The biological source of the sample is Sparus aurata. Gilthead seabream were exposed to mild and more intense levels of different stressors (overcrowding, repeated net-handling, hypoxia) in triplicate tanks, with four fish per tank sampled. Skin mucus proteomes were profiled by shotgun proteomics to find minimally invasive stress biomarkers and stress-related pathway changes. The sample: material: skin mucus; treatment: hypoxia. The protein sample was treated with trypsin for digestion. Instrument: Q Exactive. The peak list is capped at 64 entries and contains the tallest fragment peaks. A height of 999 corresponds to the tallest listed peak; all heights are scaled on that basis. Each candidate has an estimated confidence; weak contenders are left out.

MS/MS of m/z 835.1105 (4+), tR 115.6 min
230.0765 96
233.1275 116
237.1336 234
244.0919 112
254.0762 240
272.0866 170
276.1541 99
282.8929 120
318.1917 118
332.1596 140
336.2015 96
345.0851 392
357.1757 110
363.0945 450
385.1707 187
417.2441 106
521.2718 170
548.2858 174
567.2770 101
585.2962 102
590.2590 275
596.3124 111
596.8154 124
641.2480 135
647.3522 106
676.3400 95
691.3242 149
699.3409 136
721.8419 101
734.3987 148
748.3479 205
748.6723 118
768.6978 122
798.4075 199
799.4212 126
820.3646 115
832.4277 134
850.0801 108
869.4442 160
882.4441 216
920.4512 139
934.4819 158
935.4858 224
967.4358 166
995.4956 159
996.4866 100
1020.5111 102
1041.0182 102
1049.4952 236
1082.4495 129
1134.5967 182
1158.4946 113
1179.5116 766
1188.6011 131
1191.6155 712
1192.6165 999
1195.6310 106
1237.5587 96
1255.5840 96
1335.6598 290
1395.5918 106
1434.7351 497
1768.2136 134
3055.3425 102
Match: AAAGQSVNVAVNDEADDWETDPDFENDVSEK (prob. 90%)
Monoisotopic mass: 3336.4178 Da
Precursor mass error: -1.5 ppm
Intensity explained: 20%
Bond coverage: 11 of 30
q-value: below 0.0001
Organism: Sparus aurata
Measured neutral mass: 3336.413 Da
Order not fixed by the main ion series: A1-V7, V11-E19, T20-D21, N26-S29, E30-K31
Peak assignments:
- 276.1541: y2
- 585.2962: b7
- 590.2590: y10++
- 691.3242: y6
- 699.3409: b8
- 798.4075: b9
- 820.3646: y7
- 869.4442: b10
- 967.4358: y8
- 1082.4495: y9
- 1179.5116: y10
- 1395.5918: y12